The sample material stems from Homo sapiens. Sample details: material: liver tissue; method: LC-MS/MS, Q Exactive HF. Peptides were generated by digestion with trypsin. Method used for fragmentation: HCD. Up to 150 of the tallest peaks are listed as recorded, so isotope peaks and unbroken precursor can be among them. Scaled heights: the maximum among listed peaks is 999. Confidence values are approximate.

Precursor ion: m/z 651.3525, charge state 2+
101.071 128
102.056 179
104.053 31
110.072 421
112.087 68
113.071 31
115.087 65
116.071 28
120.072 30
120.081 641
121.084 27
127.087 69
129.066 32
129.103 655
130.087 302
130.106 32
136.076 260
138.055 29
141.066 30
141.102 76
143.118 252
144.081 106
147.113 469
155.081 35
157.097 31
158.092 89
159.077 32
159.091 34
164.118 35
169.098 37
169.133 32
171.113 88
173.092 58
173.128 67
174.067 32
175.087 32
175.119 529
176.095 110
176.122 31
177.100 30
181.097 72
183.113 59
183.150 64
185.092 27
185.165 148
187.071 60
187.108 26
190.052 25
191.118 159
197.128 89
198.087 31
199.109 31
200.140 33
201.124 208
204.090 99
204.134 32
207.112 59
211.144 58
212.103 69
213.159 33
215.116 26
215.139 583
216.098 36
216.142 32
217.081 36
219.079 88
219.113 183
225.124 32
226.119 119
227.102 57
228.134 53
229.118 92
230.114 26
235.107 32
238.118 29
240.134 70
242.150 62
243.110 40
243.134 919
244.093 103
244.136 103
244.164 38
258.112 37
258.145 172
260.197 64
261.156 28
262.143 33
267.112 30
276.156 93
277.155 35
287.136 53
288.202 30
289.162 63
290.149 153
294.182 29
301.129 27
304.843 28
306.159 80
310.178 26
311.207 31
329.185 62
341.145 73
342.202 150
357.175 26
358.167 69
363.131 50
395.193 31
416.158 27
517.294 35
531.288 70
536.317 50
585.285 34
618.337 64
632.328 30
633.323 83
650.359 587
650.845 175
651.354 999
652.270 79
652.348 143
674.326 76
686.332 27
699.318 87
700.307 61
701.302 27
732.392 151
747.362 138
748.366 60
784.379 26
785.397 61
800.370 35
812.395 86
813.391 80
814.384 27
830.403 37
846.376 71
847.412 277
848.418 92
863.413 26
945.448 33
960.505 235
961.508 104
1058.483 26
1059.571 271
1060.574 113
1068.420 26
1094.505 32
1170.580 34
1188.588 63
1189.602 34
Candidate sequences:
1) IEVLDNTQQ[Deamidated]LK (0.55)
2) IEVLDNTQ[Deamidated]QLK (0.40)
Localization is not certain.
Protein match: Phenylalanine-4-hydroxylase (PAH, P00439) | Species: Homo sapiens
Ion assignments under the best match: 101.071 [imm Q]; 102.056 [imm E]; 129.103 [y1-18]; 130.087 [y1-17]; 130.106 [y1-18 isotope]; 147.113 [y1]; 215.139 [a2]; 216.142 [a2 isotope]; 225.124 [b2-18]; 243.134 [b2]; 244.136 [b2 isotope]; 260.197 [y2]; 342.202 [b3]; 517.294 [y4]; 618.337 [y5]; 651.354 [p^2+]; 732.392 [y6]; 785.397 [b7]; 830.403 [y7-17]; 847.412 [y7]; 848.418 [y7 isotope]; 960.505 [y8]; 961.508 [y8 isotope]; 1059.571 [y9]; 1060.574 [y9 isotope]; 1170.580 [y10-18]; 1188.588 [y10]; 1189.602 [y10 isotope]